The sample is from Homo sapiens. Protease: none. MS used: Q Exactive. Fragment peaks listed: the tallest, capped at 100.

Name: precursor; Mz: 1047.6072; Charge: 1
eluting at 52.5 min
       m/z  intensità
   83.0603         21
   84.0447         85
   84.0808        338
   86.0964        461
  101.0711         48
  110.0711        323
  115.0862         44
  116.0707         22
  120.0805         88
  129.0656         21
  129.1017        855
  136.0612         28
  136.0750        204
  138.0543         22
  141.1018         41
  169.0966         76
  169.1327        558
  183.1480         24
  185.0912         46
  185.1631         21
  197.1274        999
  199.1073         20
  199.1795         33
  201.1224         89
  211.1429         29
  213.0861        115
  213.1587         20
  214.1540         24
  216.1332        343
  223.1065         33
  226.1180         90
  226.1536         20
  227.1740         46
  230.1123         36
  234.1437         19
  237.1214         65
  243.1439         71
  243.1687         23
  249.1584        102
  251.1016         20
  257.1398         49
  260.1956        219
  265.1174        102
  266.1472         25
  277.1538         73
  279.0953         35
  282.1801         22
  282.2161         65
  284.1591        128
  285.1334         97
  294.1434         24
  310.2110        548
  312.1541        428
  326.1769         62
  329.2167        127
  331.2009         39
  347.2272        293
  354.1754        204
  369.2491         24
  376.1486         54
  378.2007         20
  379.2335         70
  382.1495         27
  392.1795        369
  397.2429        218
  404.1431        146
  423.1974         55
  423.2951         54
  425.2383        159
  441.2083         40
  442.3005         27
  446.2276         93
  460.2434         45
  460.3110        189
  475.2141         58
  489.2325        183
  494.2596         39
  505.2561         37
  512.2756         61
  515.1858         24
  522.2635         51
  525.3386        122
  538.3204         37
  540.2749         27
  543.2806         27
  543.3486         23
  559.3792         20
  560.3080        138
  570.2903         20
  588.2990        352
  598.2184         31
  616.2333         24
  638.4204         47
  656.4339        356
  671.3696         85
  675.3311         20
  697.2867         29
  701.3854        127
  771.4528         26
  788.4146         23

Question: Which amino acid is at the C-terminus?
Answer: Leucine or isoleucine (L/I)

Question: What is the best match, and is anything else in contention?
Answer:
#1 LYDPVISKL (0.99)

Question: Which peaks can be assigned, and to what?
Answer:
84.08 → Imm-K-NH3
86.10 → Imm-L/I
136.08 → Imm-Y
249.16 → a_2+
260.20 → y_2+
277.15 → b_2+
310.21 → internal PVI
312.15 → internal DPV
329.22 → y_3-H2O+
347.23 → y_3+
376.15 → internal YDP
392.18 → b_3+
397.24 → internal PVIS
425.24 → internal DPVI
442.30 → y_4-H2O+
460.31 → y_4+
475.21 → internal YDPV
489.23 → b_4+
525.34 → internal PVISK
559.38 → y_5+
560.31 → a_5+
570.29 → b_5-H2O+
588.30 → b_5+
638.42 → y_6-H2O+
656.43 → y_6+
701.39 → b_6+
771.45 → y_7+
788.41 → b_7+

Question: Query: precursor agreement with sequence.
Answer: The computed m/z is 1047.6085; the error is therefore -1.2 ppm.

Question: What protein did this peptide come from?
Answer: Microspherule protein 1 (MCRS1, Q96EZ8), residues 179 to 187.

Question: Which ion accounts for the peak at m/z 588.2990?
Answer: What appears at m/z 588.2990 is b_5+, namely the first 5 residues (LYDPV), charge 1+.